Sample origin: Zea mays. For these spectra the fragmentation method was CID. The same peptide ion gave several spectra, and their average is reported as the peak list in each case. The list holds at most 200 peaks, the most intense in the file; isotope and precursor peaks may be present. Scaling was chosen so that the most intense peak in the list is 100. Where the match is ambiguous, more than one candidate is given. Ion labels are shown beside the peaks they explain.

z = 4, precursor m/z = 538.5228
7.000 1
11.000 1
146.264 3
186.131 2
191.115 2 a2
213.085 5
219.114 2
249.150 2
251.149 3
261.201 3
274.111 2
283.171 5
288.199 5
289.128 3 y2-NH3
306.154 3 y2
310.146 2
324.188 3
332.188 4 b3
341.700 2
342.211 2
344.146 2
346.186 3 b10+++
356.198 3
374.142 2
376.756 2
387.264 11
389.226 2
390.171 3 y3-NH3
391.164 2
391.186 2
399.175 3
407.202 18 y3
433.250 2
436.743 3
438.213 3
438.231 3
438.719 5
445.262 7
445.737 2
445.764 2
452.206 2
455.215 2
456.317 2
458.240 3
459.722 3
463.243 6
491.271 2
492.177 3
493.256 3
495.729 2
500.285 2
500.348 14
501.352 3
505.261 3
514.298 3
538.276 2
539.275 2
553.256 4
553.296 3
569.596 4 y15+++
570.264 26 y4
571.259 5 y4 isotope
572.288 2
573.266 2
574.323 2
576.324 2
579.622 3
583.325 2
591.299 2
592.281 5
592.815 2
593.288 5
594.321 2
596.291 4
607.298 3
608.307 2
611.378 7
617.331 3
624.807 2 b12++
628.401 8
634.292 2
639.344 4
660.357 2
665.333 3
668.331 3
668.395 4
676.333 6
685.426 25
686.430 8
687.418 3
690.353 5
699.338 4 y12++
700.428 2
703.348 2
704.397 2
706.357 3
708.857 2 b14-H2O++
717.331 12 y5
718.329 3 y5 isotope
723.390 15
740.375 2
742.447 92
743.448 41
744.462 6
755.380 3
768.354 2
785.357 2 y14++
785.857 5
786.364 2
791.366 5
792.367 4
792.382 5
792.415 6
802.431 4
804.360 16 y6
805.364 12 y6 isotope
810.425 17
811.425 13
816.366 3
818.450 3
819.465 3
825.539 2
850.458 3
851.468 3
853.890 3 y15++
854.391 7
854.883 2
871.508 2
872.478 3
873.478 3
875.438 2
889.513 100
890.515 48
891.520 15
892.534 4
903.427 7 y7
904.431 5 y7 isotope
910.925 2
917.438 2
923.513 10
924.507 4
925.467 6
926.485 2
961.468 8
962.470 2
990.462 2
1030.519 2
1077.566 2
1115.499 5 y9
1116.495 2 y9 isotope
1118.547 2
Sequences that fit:
1) FAIIHGDGPKPDVSFYTMR: 0.99
Elemental formula: C99H147N25O27S
Monoisotopic mass: 2150.0619 Da
Bonds covered: 11 of 18
Stretches of unproven order: F1-I3, G6-D7, G8-K10, P11-D12, M18-R19